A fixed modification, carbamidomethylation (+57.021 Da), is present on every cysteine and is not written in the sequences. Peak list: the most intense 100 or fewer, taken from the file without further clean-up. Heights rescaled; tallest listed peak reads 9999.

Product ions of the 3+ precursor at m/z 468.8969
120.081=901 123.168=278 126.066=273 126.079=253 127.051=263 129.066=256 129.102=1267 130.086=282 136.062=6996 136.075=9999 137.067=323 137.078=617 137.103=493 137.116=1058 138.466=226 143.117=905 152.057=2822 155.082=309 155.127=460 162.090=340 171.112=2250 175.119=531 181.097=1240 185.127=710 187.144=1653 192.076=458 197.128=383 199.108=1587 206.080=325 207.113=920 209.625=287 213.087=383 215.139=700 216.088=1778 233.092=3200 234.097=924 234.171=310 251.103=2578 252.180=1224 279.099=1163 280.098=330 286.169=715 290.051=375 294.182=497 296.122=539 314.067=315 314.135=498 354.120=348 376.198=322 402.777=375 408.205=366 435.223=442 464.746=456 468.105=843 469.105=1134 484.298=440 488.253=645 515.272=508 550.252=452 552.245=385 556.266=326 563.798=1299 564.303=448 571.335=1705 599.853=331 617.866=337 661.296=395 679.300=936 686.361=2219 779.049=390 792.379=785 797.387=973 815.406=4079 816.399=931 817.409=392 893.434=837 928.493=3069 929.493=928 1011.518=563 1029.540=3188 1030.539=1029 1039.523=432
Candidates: {"YDPTIEDSYR[Label:13C(6)15N(4)]K[Label:13C(6)15N(2)]": "99%"}
Modified residues: a heavy SILAC label on R10 and a heavy SILAC label on K11; Elemental formula: C49[13C]12H91N9[15N]6O22; Theoretical neutral mass: 1403.6688 Da; Precursor mass error: +0.1 ppm; Matched intensity: 57%; Observed mass: 1403.669 Da; Residues the ladder does not order: Y1-D2, Y9-R10
Peak identities: y1 = 155.127 | y3 = 484.298 | y4 = 571.335 | y4++ = 286.169 | y5 = 686.361 | y6 = 815.406 | y6++ = 408.205 | y7 = 928.493 | y7++ = 464.746 | y8 = 1029.540 | y8++ = 515.272 | y9++ = 563.798 | y9+++ = 376.198 | b2 = 279.099 | y1-H2O = 137.116 | y6-H2O = 797.387 | y8-H2O = 1011.518 | a2 = 251.103 | PT-CO internal = 171.112 | PT-H2O internal = 181.097 | TI-CO internal = 187.144 | TI-H2O internal = 197.128 | PT internal = 199.108 | DP internal = 213.087 | TI internal = 215.139 | DPT-H2O internal = 296.122 | DPT internal = 314.135 | PTIED internal = 556.266 | imm. Y = 136.075 | imm. Y isotope = 137.078 | b2 isotope = 280.098 | y9++ isotope = 564.303 | y6 isotope = 816.399 | y6 2nd isotope = 817.409 | y7 isotope = 929.493 | y8 isotope = 1030.539

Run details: The origin of the sample is Homo sapiens. The peptides were measured on Orbitrap Fusion.